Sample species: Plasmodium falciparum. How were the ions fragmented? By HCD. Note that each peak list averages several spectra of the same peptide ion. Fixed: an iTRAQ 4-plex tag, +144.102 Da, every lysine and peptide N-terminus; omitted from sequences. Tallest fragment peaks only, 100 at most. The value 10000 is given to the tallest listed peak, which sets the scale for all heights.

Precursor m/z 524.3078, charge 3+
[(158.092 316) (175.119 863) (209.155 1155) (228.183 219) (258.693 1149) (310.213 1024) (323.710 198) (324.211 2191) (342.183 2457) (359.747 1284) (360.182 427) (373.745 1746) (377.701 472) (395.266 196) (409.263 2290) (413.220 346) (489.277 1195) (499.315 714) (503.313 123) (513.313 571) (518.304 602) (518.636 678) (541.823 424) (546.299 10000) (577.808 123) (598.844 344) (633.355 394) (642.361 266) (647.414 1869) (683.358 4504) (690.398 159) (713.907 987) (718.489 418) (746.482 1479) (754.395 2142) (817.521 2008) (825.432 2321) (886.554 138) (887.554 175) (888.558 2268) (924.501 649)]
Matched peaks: 175.12 = y1, 489.28 = y4, 546.30 = y5, 683.36 = y6, 342.18 = y6++, 754.40 = y7, 377.70 = y7++, 825.43 = y8, 413.22 = y8++, 924.50 = y9, 577.81 = y11++, 209.16 = b1++, 258.69 = b2++, 647.41 = b3, 324.21 = b3++, 746.48 = b4, 373.75 = b4++, 817.52 = b5, 409.26 = b5++, 888.56 = b6, 513.31 = b7++, 541.82 = b8++, 598.84 = b9++, 642.36 = b10++, 158.09 = y1-NH3, 633.36 = b10-H2O++, 718.49 = a4, 518.30 = p-H2O+++, 518.64 = p-NH3+++
Suggested sequence: KVMVAAHGNSLR
Assignment confidence: 0.99
Explained intensity: 89%
Order taken from the database: none